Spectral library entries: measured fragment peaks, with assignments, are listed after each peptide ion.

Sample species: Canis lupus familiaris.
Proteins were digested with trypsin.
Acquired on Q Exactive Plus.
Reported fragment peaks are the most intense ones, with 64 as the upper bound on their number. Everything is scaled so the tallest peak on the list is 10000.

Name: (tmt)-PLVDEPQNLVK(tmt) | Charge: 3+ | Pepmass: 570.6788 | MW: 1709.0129
#m/z	Abund	ion
101.0712	823	Imm-Q
102.0553	1605	Imm-E
110.0715	4014
115.0868	2656
120.0809	2676
133.0431	621
136.0756	2385
141.1021	448
159.0915	529
169.1335	367
173.1500	769
175.1185	1051
181.0968	447
183.1126	461
184.0964	364
186.1528	485
198.1236	603
200.1387	536
209.0922	421
213.0869	569
226.1183	2666
227.1023	445
228.1339	396
230.1701	8457	cleaved tag
245.0762	447
248.1803	4358
301.2427	523
317.2019	1945
323.1347	616
329.2381	998
340.1612	1469	internal PQN
344.2130	520
375.2720	477
376.2754	10000	y1
385.1697	366
386.2604	1573
412.3125	388	a2
429.3029	2175
433.3000	371
440.3088	1805	b2
455.7816	472	y6-NH3 2+
457.2966	8711
463.3065	1299
473.3277	596
475.3438	6870	y2
485.3291	769
505.3206	429
511.3810	368	a3
513.3231	701
539.3746	2007	b3
542.3905	2189
543.3756	571
562.3766	623
588.4258	1514	y3
654.4017	5059	b4
671.4313	385
685.4423	378	y4-NH3
702.4709	1777	y4
755.4503	1247	a5
783.4432	6636	b5
813.4998	678	y5-NH3
1008.5484	639	b7
1009.5643	423
1122.5850	435
Assignment confidence: 0.99

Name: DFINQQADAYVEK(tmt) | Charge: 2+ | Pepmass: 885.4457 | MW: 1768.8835
#m/z	Abund	ion
101.0714	1446	Imm-Q
110.0718	2090
120.0809	2025	Imm-F
132.0767	2232
133.0432	1886
136.0760	2017	Imm-Y
138.0550	2258
168.0654	910
173.1495	1099
199.1075	3883
219.1333	921
226.0819	929
227.1027	6619
228.1339	1149
230.1703	10000	cleaved tag
235.1077	5097	a2
243.1091	1844
248.1804	3863
263.1021	4809	b2
275.0804	921
284.0693	901
296.1234	966
304.0418	1148
314.1349	1886
376.2758	7365	y1
387.1312	1339
427.2178	1293
445.2288	4114
447.3143	1433
477.3224	920
505.3190	4251	y2
533.2821	3559
591.3391	1436
604.3885	3602	y3
609.8242	926
654.8077	1130
692.3835	1330
743.4193	2251
766.8862	1095
767.4536	3569	y4
775.8928	1095
806.4734	901
807.4064	2140
816.4185	889
838.4850	2400	y5
846.4322	1794
871.4692	2441
907.5349	1424
935.4708	3348
953.5169	3522	y6
954.5063	1105
968.5048	896
970.5321	1197
1006.5746	992
1024.5503	3535	y7
1034.5443	2234
1065.5608	1511
1084.5857	1955
1148.5682	968
1152.6138	1588	y8
1217.6027	982
1244.5968	995
1280.6189	970
1308.5968	1059
Assignment confidence: 0.99

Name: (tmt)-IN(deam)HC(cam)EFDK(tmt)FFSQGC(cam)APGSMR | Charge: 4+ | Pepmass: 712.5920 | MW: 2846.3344
#m/z	Abund	ion
101.0714	1105	Imm-Q
110.0716	6492	Imm-H
120.0810	6367	Imm-F
133.0430	3281	Imm-C(cam)
136.0757	5135
173.1494	1148
175.1188	1987	y1
186.1525	743
230.1703	10000	cleaved tag
242.1126	608	internal PGS
248.1805	4301
274.1370	2008	y5 2+
284.1762	1722
298.1740	2403	b3 2+
306.6871	679
315.2586	681	a1
331.2176	1511
332.6848	740
343.2543	1115	b1
364.1925	1801
376.2759	4224
378.1893	1717	b4 2+
397.2065	789
430.2859	2327	a2
442.7101	2640	b5 2+
450.2124	1390	y4
458.2811	6013	b2
489.3605	2819
501.9272	2557	b8 3+
523.3436	1506
530.2393	1046	y5-NH3
541.6204	739
547.2656	6352	y5
550.9503	2001	b9 3+
573.7590	1007	b7 2+
595.3383	3548	b3
600.3043	855
604.3925	720
608.3206	744
618.3008	1680	y6
622.9790	612
626.3707	801
651.4046	977
685.4261	2610
707.3909	702
717.4781	636
738.4404	742
739.4360	1028	internal K(tmt)FFS
751.2479	1193
778.3325	963	y7
825.9147	686	b9 2+
835.3538	2979	y8
838.4612	767
851.4237	664	y13 2+
899.4534	865	b10 2+
935.5049	1653
963.4138	634	y9
982.9725	959
1012.3602	780
1050.4423	1009	y10
1216.4526	750
1267.7361	641
1268.7356	1175
1269.7405	1239
Assignment confidence: 0.99

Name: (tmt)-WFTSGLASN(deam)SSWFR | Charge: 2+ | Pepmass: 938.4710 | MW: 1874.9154
#m/z	Abund	ion
101.0716	342
110.0715	874
112.0875	421	Imm-R-NH3
116.0710	383
120.0809	3239	Imm-F
133.0432	381
136.0757	604
138.0550	838
158.0921	763	y1-NH3
159.0916	2694	Imm-W
173.1493	1045
175.1189	3394	y1
175.1570	306
176.1596	763
186.1526	636
188.1592	594
199.1082	298
204.0862	403
227.1032	460
229.1670	301
230.1701	10000	cleaved tag
248.1807	896
274.1201	388	internal SW
292.1261	813
305.1600	1221	y2-NH3
322.1891	512	y2
376.2742	590
388.2544	1492	a1
416.2498	2926	b1
433.2992	537
535.3242	473	a2
563.3164	1187	b2
664.3716	696	b3
682.3309	8162	y5
751.3873	672	b4
762.3192	311
780.3458	402	y6-NH3
797.3527	1069	y6
808.4182	1035	b5
810.4349	309
855.4532	625
856.4683	348
893.5091	312	a6
921.5031	914	b6
926.3840	404
929.4739	296	parent-H2O 2+
929.9605	639	parent-NH3 2+
949.5701	344
955.4237	298	y8
992.5400	577	b7
1079.5732	460	b8
1097.5784	344
1125.5369	549	y10
1194.6010	1680	b9
1212.5760	596	y11
1313.6161	636	y12
1368.6548	352	b11
1460.6926	800	y13
1461.6743	727
1647.7673	303
1717.7981	423
1718.7954	866
1720.8303	953
1721.8057	853
Assignment confidence: 0.90